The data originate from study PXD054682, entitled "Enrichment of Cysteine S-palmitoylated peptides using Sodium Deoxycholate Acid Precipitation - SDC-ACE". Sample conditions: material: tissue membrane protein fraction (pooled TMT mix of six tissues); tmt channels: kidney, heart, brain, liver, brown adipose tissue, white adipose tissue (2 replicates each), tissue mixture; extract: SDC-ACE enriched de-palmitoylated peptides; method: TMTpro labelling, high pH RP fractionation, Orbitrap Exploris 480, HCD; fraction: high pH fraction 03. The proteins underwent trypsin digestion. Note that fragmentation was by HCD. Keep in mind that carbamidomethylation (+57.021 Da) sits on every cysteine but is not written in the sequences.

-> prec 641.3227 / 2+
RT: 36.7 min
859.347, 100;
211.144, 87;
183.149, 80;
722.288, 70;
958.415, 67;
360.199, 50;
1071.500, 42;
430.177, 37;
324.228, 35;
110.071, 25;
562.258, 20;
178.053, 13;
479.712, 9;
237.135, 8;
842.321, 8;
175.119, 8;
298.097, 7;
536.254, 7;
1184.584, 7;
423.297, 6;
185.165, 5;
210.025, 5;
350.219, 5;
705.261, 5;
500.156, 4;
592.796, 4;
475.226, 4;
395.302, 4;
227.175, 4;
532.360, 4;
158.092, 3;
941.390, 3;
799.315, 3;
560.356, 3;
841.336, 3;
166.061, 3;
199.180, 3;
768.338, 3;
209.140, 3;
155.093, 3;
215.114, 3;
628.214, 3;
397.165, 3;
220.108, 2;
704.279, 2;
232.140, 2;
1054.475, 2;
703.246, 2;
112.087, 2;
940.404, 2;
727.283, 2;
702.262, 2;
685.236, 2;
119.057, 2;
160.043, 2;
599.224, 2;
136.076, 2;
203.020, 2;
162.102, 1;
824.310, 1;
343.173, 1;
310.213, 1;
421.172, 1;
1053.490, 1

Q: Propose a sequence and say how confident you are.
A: PIIVHCSDGAGR - 0.99

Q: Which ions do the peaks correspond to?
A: 110.071 -> imm H | 112.087 -> imm R-NH3 | 158.092 -> y1-NH3 | 175.119 -> y1 | 183.149 -> a2 | 199.180 -> int(II-CO) | 209.140 -> int(VH-CO) | 211.144 -> b2 | 215.114 -> y2-NH3 | 227.175 -> int(II) | 232.140 -> y2 | 237.135 -> int(VH) | 298.097 -> int(HC) | 324.228 -> b3 | 343.173 -> y4-NH3 | 350.219 -> int(IVH) | 360.199 -> y4 | 395.302 -> a4 | 397.165 -> int(VHC) | 421.172 -> y8-H2O 2+ | 423.297 -> b4 | 430.177 -> y8 2+ | 475.226 -> y5 | 479.712 -> y9 2+ | 500.156 -> int(HCSD) | 532.360 -> a5 | 536.254 -> y10 2+ | 560.356 -> b5 | 562.258 -> y6 | 592.796 -> y11 2+ | 704.279 -> y7-H2O | 705.261 -> y7-NH3 | 722.288 -> y7 | 841.336 -> y8-H2O | 842.321 -> y8-NH3 | 859.347 -> y8 | 940.404 -> y9-H2O | 941.390 -> y9-NH3 | 958.415 -> y9 | 1053.490 -> y10-H2O | 1054.475 -> y10-NH3 | 1071.500 -> y10 | 1184.584 -> y11

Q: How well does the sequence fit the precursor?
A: +1.0 ppm, based on a calculated m/z of 641.3221.